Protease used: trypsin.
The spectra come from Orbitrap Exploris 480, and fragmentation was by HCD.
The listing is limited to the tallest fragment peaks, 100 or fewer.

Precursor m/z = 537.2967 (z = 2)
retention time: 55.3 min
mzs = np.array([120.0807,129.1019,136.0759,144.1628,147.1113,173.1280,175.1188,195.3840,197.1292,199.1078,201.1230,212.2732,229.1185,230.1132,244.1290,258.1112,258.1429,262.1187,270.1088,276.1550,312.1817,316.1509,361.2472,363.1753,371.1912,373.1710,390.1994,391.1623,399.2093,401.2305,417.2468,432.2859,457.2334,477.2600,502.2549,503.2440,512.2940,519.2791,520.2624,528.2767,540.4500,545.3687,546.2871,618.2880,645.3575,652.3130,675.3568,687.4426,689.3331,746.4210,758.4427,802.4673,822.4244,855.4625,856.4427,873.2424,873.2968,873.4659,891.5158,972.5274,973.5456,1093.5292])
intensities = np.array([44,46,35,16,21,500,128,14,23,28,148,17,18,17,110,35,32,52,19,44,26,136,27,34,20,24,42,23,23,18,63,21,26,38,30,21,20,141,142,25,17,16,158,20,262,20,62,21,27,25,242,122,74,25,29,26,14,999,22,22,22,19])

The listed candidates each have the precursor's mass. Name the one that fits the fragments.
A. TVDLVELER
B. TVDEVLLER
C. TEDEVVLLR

Chosen: A (TVDLVELER). Count the b and y ions that match: 9 for A, 7 for B and 2 for C.

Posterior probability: 99%
Fragment matches: y1 at 175.1188, y3 at 417.2468, y4 at 546.2871, y5 at 645.3575, y6 at 758.4427, y7 at 873.4659, y8 at 972.5274, b2 at 201.1230, b3 at 316.1509, y4-H2O at 528.2767, y7-H2O at 855.4625, y7-NH3 at 856.4427, a2 at 173.1280, DL internal at 229.1185